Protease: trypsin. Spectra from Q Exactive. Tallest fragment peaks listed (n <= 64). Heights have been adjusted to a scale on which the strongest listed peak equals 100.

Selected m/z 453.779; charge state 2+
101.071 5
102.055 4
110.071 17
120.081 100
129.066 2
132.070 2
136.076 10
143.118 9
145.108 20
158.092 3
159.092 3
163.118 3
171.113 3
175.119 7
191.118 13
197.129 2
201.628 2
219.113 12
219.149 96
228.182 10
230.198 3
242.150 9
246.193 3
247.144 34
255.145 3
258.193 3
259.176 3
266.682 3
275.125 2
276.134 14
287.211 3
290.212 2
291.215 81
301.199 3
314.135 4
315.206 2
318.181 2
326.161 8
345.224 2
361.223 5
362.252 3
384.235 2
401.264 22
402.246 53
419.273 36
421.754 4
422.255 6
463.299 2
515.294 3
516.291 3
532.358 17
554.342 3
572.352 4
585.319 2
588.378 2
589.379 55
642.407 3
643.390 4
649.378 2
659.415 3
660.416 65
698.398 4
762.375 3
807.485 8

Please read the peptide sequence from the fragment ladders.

Neutral precursor mass: 905.543 Da, from m/z 453.779 at charge 2+.

y ladder, starting at 19.018 for water plus a proton, read from the C-terminus:
y1 291.215: +272.197 = K(+144.10)
y2 419.273: +128.058 = Q
y3 532.358: +113.085 = L/I
y4 589.379: +57.021 = G
y5 660.416: +71.037 = A
y6 807.485: +147.069 = F
Remainder from the last y ion to MH+: 99.07 = V

With a proton (1.007) as the starting point, the b ladder from the N-terminus reads:
b2 247.144: +246.137 = a gap (could be F + V, in either order)
b3 318.181: +71.037 = A

With a calculated mass of 905.546 Da, VFAGLQK[+144.1021] is the matched peptide. Telling L from I takes more than these masses.

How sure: firm, 99%
Peak labels: 291.215 = y1 | 419.273 = y2 | 532.358 = y3 | 589.379 = y4 | 660.416 = y5 | 807.485 = y6 | 247.144 = b2 | 318.181 = b3 | 401.264 = y2-H2O | 402.246 = y2-NH3 | 572.352 = y4-NH3 | 643.390 = y5-NH3 | 219.149 = a2 | 129.066 = internal AG | 143.118 = internal GL-CO | 171.113 = internal GL | 191.118 = internal FA-CO | 219.113 = internal FA | 242.150 = internal LQ | 276.134 = internal FAG | 101.071 = imm. Q | 120.081 = imm. F | 145.108 = intact tag